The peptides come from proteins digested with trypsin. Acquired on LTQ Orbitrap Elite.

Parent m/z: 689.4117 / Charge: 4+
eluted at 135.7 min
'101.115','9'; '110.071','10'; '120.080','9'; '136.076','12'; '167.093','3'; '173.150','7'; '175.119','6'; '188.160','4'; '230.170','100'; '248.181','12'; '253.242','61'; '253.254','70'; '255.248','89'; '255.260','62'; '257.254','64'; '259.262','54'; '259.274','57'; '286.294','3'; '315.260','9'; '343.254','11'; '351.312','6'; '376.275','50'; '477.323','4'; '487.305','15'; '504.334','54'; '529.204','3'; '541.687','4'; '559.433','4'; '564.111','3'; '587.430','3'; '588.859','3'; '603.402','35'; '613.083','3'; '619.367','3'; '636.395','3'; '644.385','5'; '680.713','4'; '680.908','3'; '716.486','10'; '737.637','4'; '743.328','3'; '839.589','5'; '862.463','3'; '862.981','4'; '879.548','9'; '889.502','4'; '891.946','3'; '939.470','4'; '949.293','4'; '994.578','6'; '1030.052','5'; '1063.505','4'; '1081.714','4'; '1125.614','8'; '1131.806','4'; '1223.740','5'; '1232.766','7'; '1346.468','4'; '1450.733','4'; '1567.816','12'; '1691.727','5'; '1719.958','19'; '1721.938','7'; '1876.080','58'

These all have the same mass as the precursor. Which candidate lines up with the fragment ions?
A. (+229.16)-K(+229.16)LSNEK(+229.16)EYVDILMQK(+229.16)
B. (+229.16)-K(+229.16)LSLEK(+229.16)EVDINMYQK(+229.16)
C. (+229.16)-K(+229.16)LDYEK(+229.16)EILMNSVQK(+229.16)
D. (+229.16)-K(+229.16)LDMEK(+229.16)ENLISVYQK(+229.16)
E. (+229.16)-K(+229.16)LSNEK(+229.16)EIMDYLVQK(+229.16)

(+229.16)-K(+229.16)LSNEK(+229.16)EIMDYLVQK(+229.16), labeled E.

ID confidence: 99%
Fragment ions: 136.08 -> immonium Y, 230.17 -> tag ion, 376.28 -> y1, 487.31 -> y2-NH3, 504.33 -> y2, 559.43 -> a1, 587.43 -> b1, 603.40 -> y3, 716.49 -> y4, 879.55 -> y5, 994.58 -> y6, 1125.61 -> y7, 1876.08 -> b10